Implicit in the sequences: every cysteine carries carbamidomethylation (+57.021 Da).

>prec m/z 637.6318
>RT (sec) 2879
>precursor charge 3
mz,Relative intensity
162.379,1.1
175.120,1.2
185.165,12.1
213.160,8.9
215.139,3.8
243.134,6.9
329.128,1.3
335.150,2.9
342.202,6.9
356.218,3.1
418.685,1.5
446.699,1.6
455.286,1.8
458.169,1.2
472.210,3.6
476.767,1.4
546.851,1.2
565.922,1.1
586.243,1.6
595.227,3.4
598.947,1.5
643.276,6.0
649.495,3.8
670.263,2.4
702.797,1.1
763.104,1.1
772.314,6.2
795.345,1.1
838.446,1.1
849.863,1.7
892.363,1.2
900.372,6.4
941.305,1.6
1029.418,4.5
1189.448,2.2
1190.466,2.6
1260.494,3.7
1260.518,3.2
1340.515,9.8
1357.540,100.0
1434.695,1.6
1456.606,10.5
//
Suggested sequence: no confident match

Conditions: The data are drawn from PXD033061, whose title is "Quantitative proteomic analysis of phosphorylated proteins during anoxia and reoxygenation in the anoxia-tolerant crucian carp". The sample was taken from Carassius carassius. Sample conditions: material: brain; extract: phosphopeptides (TiO2 enrichment). Cleaved with trypsin. Spectra from Q Exactive.